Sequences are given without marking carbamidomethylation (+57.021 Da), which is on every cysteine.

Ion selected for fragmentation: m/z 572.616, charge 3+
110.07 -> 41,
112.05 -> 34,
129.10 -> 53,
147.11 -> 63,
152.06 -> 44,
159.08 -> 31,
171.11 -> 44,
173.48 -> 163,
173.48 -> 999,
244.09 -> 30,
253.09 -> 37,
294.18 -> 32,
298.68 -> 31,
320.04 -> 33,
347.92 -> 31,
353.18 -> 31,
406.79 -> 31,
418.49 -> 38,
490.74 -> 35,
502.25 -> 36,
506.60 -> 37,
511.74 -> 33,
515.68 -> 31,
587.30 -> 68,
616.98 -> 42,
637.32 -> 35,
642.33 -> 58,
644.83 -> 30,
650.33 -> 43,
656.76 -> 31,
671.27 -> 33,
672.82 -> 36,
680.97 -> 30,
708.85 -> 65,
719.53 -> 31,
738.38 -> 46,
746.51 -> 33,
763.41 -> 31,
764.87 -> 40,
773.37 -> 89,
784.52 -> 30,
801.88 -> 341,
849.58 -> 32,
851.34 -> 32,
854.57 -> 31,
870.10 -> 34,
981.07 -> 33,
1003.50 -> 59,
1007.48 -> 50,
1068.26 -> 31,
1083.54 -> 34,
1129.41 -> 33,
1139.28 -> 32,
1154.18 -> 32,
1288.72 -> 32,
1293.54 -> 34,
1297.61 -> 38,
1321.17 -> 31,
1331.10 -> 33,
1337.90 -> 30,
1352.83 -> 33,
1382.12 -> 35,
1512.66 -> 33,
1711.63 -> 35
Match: LGEDQGIHQASGATGFK
Conf.: almost certain
Molecular formula: C73H114N22O26
Matched intensity: 26%
Backbone bonds with an ion: 8 of 16
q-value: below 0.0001
Species: Chlamydomonas reinhardtii
Precursor neutral mass: 1714.826 Da
Residues the ladder does not order: D4-Q5, G6-I7, H8-Q9, A10-G15
Fragment annotation:
147.11: y1
294.18: y2
738.38: y8
1003.50: y10
502.25: y10++
587.30: y12++
708.85: y14++
773.37: y15++
801.88: y16++
171.11: b2
129.10: y1-H2O
642.33: y13-H2O++
110.07: immonium H

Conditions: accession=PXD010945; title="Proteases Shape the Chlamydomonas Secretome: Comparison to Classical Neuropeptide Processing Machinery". The origin of the sample is Chlamydomonas reinhardtii. Recorded for this sample: material: soluble secretome of mating gametes; extract: SDS-PAGE gel slice, tryptic digest. Proteins were subjected to digestion with trypsin. Spectra from Orbitrap Fusion, fragmentation method HCD.